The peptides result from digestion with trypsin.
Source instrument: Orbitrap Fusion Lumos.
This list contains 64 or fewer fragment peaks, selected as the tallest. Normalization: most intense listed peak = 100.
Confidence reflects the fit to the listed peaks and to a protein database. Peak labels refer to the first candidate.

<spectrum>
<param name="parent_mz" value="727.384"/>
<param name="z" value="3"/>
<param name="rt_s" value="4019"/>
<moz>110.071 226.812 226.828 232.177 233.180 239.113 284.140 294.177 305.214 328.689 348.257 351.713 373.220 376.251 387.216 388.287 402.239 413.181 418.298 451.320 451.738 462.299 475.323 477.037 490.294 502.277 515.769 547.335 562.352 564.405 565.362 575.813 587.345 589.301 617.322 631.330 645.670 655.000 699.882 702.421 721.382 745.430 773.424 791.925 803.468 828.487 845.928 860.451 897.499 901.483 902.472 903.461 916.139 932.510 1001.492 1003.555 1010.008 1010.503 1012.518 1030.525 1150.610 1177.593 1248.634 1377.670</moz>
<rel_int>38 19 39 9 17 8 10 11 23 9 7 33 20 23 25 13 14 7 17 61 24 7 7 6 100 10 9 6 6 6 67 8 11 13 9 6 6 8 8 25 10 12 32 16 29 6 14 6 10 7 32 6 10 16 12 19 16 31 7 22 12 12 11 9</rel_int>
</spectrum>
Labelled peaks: 451.32 (y1 +K(+304.21)), 565.36 (y2 +N), 702.42 (y3 +H), 351.71 (y3 2+), 803.47 (y4 +T), 402.24 (y4 2+), 932.51 (y5 +E), 1003.56 (y6 +A), 502.28 (y6 2+), 1150.61 (y7 +F), 575.81 (y7 2+), 845.93 (y11 2+), 376.25 (b1 +(+304.21)-A), 490.29 (b2 +N), 587.35 (b3 +P), 773.42 (b4 +W), 902.47 (b5 +Q(+0.98)), 1030.53 (b6 +Q), 1177.59 (b7 +F), 1248.63 (b8 +A), 1377.67 (b9 +E), 631.33 (y8-NH3 2+), 1012.52 (b6-H2O), 348.26 (a1), 462.30 (a2), 745.43 (a4), 721.38 (precursor-H2O 3+), 239.11 (internal TH), 284.14 (internal PW), 413.18 (internal PWQ(+0.98)), 110.07 (imm. H), 305.21 (whole tag)
Candidate: (+304.21)-ANPWQ(+0.98)QFAETHNK(+304.21) [0.75] / (+304.21)-ANPWQQ(+0.98)FAETHNK(+304.21) [0.25]
Neutral mass: 2179.130 Da